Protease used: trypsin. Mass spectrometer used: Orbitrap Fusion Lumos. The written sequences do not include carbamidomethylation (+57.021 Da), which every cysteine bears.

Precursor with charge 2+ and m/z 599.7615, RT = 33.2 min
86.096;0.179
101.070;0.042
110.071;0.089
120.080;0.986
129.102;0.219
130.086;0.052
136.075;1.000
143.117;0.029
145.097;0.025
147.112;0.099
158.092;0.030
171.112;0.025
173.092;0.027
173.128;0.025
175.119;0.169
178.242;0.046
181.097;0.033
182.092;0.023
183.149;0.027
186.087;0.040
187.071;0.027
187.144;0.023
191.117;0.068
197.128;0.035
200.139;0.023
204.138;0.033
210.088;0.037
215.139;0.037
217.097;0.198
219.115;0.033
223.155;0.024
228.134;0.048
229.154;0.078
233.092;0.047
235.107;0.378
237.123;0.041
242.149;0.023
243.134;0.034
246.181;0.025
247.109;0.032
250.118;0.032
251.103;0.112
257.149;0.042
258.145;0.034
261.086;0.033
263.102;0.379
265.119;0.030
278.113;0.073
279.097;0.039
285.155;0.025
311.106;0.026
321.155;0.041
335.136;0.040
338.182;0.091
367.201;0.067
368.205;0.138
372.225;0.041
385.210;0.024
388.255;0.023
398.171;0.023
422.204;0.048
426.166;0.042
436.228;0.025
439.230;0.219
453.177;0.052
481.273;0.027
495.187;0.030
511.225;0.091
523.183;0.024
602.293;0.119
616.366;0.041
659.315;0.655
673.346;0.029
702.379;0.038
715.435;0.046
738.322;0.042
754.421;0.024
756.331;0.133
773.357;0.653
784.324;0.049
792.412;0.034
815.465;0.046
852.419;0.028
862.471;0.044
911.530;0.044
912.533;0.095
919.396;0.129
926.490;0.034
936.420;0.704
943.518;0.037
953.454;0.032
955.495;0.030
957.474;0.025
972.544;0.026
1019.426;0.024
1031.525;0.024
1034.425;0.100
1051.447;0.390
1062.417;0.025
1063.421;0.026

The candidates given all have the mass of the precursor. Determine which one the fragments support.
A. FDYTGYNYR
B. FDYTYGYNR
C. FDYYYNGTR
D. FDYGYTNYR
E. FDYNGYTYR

It's E: FDYNGYTYR.

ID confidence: 99%
Assigned peaks: imm(F) at 120.080; imm(Y) at 136.075; y1-NH3 at 158.092; y1 at 175.119; a2 at 235.107; internal YT-CO at 237.123; internal YT-H2O at 247.109; internal YN-CO at 250.118; internal DY-CO at 251.103; b2 at 263.102; internal YT at 265.119; internal YN at 278.113; internal DY at 279.097; y2-NH3 at 321.155; internal YNG at 335.136; y2 at 338.182; a3 at 398.171; y3-NH3 at 422.204; b3 at 426.166; y3 at 439.230; b4-NH3 at 523.183; y4 at 602.293; y5 at 659.315; y6-NH3 at 756.331; y6 at 773.357; y7-NH3 at 919.396; y7 at 936.420; y8-NH3 at 1034.425; y8 at 1051.447